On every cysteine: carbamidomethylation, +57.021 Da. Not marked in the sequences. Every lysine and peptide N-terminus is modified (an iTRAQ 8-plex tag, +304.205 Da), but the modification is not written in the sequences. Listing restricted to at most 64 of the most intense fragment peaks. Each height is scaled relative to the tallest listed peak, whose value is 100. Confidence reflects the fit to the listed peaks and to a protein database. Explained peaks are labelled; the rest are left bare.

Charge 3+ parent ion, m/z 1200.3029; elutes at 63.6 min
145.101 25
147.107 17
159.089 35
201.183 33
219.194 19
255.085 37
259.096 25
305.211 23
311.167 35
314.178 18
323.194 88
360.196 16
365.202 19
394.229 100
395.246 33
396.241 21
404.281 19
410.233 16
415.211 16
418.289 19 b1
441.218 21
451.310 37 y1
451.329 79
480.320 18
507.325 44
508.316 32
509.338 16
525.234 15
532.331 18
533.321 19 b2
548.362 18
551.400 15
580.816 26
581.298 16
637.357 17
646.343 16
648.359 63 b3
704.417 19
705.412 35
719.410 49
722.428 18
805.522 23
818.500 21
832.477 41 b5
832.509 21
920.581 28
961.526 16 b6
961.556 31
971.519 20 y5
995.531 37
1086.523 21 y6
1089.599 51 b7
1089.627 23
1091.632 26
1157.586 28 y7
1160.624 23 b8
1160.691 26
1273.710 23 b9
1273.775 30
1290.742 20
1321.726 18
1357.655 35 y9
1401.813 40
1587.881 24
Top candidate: IDDAIEQAIQWLDANQLAEADEFEDK (fairly confident, 90%)
PTMs: only the fixed ones | Chemical formula: C144[13C]14H244N38[15N]2O55 | Mass error: +25.9 ppm | Backbone bonds with an ion: 13 of 25 | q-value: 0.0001 | Organism: Arachis hypogaea | Neutral mass: 3597.887 Da | Order taken from the database: A4-I5, Q10-L17, A18-E19, E22-D25

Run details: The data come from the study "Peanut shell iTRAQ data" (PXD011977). The sample analysed here came from Arachis hypogaea. The sample: run type: fraction series; material: shell; extract: high-pH reversed-phase peptide fraction; itraq channels: mixed treatment conditions. Protein digestion was performed with trypsin. Instrument for these spectra: TripleTOF 5600.